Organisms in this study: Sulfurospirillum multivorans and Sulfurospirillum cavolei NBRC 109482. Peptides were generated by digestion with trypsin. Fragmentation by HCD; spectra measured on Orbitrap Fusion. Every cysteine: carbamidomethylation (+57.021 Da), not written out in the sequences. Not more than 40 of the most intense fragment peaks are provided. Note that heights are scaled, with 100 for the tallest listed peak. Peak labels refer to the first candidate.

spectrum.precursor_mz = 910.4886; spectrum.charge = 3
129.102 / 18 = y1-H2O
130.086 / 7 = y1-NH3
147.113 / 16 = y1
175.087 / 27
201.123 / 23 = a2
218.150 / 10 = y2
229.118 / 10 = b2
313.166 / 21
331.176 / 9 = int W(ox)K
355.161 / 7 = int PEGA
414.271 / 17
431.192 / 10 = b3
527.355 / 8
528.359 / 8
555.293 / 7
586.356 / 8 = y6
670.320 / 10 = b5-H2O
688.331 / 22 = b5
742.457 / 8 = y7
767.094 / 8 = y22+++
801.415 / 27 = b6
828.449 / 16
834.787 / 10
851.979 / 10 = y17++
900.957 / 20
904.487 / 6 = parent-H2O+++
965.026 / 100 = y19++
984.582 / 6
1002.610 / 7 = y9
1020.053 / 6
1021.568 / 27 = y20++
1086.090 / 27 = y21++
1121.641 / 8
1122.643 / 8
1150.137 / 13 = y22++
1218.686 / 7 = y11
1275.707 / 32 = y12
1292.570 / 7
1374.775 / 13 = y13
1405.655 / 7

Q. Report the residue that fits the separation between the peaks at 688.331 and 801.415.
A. Gap of 113.084 observed, consistent with residue mass 113.084 for leucine or isoleucine (L/I).

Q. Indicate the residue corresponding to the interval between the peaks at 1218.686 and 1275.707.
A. For a gap of 57.021, the match is glycine (G), with residue mass 57.021.

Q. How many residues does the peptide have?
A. The peptide has 25 residues.

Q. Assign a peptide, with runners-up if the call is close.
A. DIW(ox)KELPEGASLVGSEFIRPSALAK - good, 90%